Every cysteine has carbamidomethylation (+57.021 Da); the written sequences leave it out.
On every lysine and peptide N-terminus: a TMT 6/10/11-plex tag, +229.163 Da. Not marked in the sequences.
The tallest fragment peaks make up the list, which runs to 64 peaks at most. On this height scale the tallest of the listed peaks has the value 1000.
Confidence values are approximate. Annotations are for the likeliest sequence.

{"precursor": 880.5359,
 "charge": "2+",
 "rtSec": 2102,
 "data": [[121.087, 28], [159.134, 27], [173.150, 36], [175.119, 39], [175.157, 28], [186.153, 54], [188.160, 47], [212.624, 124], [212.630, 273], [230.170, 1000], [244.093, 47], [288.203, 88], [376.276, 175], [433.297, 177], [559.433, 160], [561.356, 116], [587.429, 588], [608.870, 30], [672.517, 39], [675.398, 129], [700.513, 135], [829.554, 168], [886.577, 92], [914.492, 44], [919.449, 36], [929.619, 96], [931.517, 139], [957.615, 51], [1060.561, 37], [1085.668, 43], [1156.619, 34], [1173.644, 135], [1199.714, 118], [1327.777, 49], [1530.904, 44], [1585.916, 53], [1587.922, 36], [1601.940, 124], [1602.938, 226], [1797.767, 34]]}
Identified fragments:
- cleaved tag, 230.17
- b1, 587.43
- y2, 433.30
- y1, 376.28
- b3, 829.55
- a1, 559.43
- y7, 931.52
- b2, 700.51
- y9, 1173.64
- y4, 675.40
- b7, 1199.71
- y3, 561.36
- a5, 929.62
- b4, 886.58
- b5, 957.62
- b8, 1327.78
- y7-NH3, 914.49
- b6, 1085.67
- a2, 672.52
- y8, 1060.56
- y9-NH3, 1156.62
Peptide call: KIEGAQNQGK - 0.99
Modified residues: only the fixed ones | Formula: C68[13C]12H137N18[15N]3O22 | Theoretical neutral mass: 1759.0561 Da | Precursor mass error: +0.7 ppm | Explained intensity: 72% | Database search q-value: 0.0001 | Precursor neutral mass: 1759.057 Da | Stretches of unproven order: none

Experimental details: Source organism: Mus musculus. Liver lysed in urea/CHAPS buffer, desalted, TMT-10-plex labelled; nano-UPLC (C18, 150 min gradient) on Q Exactive HF; search against mouse UniProt in ProteomeDiscoverer 2.2. Conditions of this sample: material: liver. Enzymatic digestion was performed using trypsin. The experiment used Q Exactive HF as its mass spectrometer.